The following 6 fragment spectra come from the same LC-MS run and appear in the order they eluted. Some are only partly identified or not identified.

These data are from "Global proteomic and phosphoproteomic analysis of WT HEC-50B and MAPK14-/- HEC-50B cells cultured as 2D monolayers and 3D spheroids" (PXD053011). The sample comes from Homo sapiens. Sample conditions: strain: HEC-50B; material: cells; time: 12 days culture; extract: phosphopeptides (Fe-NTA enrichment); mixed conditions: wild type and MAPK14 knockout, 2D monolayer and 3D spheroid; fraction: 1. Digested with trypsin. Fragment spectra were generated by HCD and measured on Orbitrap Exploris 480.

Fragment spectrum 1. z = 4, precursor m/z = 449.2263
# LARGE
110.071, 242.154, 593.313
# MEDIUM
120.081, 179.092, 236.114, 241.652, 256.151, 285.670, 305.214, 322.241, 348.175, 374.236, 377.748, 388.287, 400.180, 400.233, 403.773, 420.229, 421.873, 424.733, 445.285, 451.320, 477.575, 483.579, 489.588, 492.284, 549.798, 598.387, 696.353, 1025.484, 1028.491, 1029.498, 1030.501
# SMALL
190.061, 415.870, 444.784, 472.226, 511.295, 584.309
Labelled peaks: {"451.320": "y(1) +K[TMTpro]", "598.387": "y(2) +F", "377.748": "y(3)++ +R", "492.284": "y(5)++ +ND", "549.798": "y(6)++ +D", "593.313": "y(7)++ +S", "584.309": "y(7)-H2O++", "511.295": "b(2)-H3PO4", "256.151": "b(2)-H3PO4++", "424.733": "precursor-H3PO4++++", "110.071": "H immonium", "120.081": "F immonium", "305.214": "whole tag"}
Possible sequences:
  [TMTpro]-S[Phospho]HSDNDRFK[TMTpro] - confident, 98%
Calculated monoisotopic mass: 1792.8755 Da
Source protein: Serine/arginine-rich splicing factor 10 (SRSF10, O75494)
Location: 158-166
Observed mass: 1792.876 Da

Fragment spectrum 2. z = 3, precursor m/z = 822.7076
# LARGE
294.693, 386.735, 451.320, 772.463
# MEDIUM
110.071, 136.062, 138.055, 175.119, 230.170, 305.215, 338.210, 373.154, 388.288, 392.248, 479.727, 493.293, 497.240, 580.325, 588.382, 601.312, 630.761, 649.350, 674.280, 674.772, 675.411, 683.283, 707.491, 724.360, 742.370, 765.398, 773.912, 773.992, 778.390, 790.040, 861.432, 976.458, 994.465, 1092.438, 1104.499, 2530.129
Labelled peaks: {"451.320": "y(1) +K[TMTpro]", "588.382": "y(2) +H", "294.693": "y(2)++", "675.411": "y(3) +S", "338.210": "y(3)++", "772.463": "y(4) +P", "386.735": "y(4)++", "392.248": "b(1) +[TMTpro]-S", "493.293": "b(2) +T", "580.325": "b(3) +S", "1092.438": "b(7)", "649.350": "b(4)-H3PO4", "778.390": "b(5)-H3PO4", "994.465": "b(7)-H3PO4", "790.040": "precursor-H3PO4+++", "110.071": "H immonium", "305.215": "whole tag"}
Possible sequences:
  [TMTpro]-STSS[Phospho]ETDC[Carbamidomethyl]NDNVPSHK[TMTpro] - fairly confident, 85%
  [TMTpro]-STSSET[Phospho]DC[Carbamidomethyl]NDNVPSHK[TMTpro] - doubtful, 10%
These differ only in where the modification sits.
Calculated monoisotopic mass: 2465.1027 Da
Source protein: GRB2-associated-binding protein 1 (GAB1, Q13480)
Location: 206-221
Observed mass: 2465.101 Da

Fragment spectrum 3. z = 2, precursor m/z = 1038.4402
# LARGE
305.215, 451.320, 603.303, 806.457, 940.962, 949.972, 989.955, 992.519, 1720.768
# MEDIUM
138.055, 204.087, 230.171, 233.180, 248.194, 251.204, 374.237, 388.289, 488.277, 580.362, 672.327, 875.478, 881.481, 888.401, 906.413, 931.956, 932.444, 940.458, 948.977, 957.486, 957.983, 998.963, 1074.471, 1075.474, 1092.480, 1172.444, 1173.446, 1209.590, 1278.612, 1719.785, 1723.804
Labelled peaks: {"451.320": "y(1) +K[TMTpro]", "580.362": "y(2) +E", "806.457": "y(4) +PE", "992.519": "y(6) +GE", "488.277": "b(2)-H3PO4", "603.303": "b(3)-H3PO4", "1172.444": "b(8)-H3PO4", "305.215": "whole tag", "1173.446": "b(8)-H3PO4 isotope"}
Possible sequences:
  [TMTpro]-S[Phospho]NDS[Phospho]TDGEPEEK[TMTpro] - leaning, 70%
  [TMTpro]-S[Phospho]NDST[Phospho]DGEPEEK[TMTpro] - doubtful, 30%
These differ only in where the modification sits.
Source protein: TATA-binding protein-associated factor 172 (BTAF1, O14981)
Location: 234-245
Observed mass: 2074.866 Da

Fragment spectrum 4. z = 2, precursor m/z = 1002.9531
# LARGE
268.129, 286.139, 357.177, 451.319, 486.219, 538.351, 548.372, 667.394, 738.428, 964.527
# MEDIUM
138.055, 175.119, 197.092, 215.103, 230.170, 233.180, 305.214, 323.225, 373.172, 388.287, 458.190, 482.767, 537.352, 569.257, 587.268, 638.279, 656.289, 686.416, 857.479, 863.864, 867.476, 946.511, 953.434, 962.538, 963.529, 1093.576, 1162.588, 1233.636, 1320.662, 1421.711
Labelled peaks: {"451.319": "y(1) +K[TMTpro]", "538.351": "y(2) +S", "667.394": "y(3) +E", "738.428": "y(4) +A", "867.476": "y(5) +E", "964.527": "y(6) +P", "1093.576": "y(7) +E", "215.103": "b(2) +[Acetyl]-AT", "286.139": "b(3) +A", "357.177": "b(4) +A", "486.219": "b(5) +E", "587.268": "b(6) +T", "946.511": "y(6)-H2O", "1162.588": "y(8)-H3PO4", "1233.636": "y(9)-H3PO4", "1320.662": "y(10)-H3PO4", "1421.711": "y(11)-H3PO4", "197.092": "b(2)-H2O", "268.129": "b(3)-H2O", "569.257": "b(6)-H2O", "656.289": "b(7)-H2O", "373.172": "internal-TAAE", "305.214": "whole tag"}
Possible sequences:
  [Acetyl]-ATAAETSAS[Phospho]EPEAESK[TMTpro] - confident, 98%
Calculated monoisotopic mass: 2003.8897 Da
Source protein: Spliceosome associated factor 3, U4/U6 recycling protein (SART3, Q15020)
Location: 2-17
Observed mass: 2003.892 Da

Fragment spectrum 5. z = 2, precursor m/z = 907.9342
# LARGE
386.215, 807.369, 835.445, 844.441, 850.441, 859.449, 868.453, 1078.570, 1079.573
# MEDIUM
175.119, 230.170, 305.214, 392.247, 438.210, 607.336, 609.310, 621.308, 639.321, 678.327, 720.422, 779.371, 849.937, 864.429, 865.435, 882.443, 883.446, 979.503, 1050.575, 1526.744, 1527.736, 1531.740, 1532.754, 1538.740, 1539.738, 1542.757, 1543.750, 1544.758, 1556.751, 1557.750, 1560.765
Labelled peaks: {"175.119": "y(1) +R", "386.215": "y(4) +PGG", "392.247": "b(1) +[TMTpro]-S", "607.336": "b(3) +SQ", "720.422": "b(4) +L", "835.445": "b(5) +D", "979.503": "b(7) +SG", "1078.570": "b(8) +V", "639.321": "y(7)-H3PO4", "882.443": "y(10)-H3PO4", "1050.575": "a(8)", "305.214": "whole tag", "1079.573": "b(8) isotope"}
Possible sequences:
  [TMTpro]-SSQLDSGVPSS[Phospho]PGGR - fairly confident, 85%
  [TMTpro]-SSQLDSGVPS[Phospho]SPGGR - doubtful, 10%
These differ only in where the modification sits.
Calculated monoisotopic mass: 1813.8532 Da
Source protein: Ubiquitin carboxyl-terminal hydrolase 31 (USP31, Q70CQ4)
Location: 1313-1327
Observed mass: 1813.854 Da

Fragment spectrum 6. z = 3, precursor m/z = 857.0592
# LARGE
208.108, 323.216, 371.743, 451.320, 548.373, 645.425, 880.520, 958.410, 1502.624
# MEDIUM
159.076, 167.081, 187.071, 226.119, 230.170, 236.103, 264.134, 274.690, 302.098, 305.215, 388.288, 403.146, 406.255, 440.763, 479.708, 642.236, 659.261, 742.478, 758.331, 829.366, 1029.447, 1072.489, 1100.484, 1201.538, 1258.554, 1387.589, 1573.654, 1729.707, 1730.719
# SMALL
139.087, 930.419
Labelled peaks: {"451.320": "y(1) +K[TMTpro]", "548.373": "y(2) +P", "274.690": "y(2)++", "645.425": "y(3) +P", "323.216": "y(3)++", "742.478": "y(4) +P", "371.743": "y(4)++", "659.261": "b(5)", "758.331": "b(6) +V", "829.366": "b(7) +A", "958.410": "b(8) +E", "479.708": "b(8)++", "1029.447": "b(9) +A", "1100.484": "b(10) +A", "1201.538": "b(11) +T", "1258.554": "b(12) +G", "1387.589": "b(13) +E", "1502.624": "b(14) +D", "1573.654": "b(15) +A", "406.255": "y(5)-H3PO4++", "642.236": "b(5)-NH3", "1729.707": "b(17)-H3PO4", "930.419": "a(8)", "1072.489": "a(10)", "159.076": "internal-TG", "187.071": "internal-GE", "302.098": "internal-GED", "403.146": "internal-TGED", "305.215": "whole tag", "1730.719": "b(17)-H3PO4 isotope"}
Possible sequences:
  [Acetyl]-SDEREVAEAATGEDASS[Phospho]PPPK[TMTpro] - fairly confident, 85%
  [Acetyl]-SDEREVAEAATGEDAS[Phospho]SPPPK[TMTpro] - doubtful, 10%
These differ only in where the modification sits.
Calculated monoisotopic mass: 2568.1553 Da
Source protein: Synaptic vesicle membrane protein VAT-1 homolog (VAT1, Q99536)
Location: 2-22
Observed mass: 2568.156 Da